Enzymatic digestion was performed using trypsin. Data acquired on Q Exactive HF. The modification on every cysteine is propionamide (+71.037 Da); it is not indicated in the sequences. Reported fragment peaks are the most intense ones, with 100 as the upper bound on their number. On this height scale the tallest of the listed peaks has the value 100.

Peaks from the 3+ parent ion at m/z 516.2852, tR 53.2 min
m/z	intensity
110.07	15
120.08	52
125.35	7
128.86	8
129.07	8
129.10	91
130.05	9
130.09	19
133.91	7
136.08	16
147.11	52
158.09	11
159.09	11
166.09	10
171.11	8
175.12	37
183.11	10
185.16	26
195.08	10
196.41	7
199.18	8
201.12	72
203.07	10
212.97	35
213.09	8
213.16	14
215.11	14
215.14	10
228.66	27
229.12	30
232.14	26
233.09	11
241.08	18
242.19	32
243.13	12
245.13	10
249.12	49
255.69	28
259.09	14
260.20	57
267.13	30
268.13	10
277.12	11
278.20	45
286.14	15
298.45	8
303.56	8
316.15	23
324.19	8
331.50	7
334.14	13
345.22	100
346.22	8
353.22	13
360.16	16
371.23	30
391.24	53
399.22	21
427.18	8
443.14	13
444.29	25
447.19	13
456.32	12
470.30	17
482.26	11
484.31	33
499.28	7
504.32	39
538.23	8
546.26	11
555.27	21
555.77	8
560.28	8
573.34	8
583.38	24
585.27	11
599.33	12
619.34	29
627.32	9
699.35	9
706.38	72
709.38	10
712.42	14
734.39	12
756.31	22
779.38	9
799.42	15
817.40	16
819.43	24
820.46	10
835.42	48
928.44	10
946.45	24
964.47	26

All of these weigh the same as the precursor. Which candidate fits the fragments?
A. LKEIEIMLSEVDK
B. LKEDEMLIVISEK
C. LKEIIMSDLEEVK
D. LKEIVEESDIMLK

D, namely LKEIVEESDIMLK. b and y ions that find a matching peak: 4 for A, 3 for B, 4 for C and 13 for D.

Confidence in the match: 99%
Annotated peaks: 129.10 [y1-H2O]; 706.38 [y6]; 260.20 [y2]; 391.24 [y3]; 147.11 [y1]; 835.42 [y7]; 504.32 [y4]; 484.31 [b4]; 242.19 [b2]; 371.23 [b3]; 619.34 [y5]; 964.47 [y8]; 946.45 [y8-H2O]; 583.38 [b5]; 316.15 [int(SDI)]; 130.09 [y1-NH3]; 470.30 [int(KEIV)]; 360.16 [int(DIM)]; 712.42 [b6]; 353.22 [b3-H2O]; 456.32 [a4]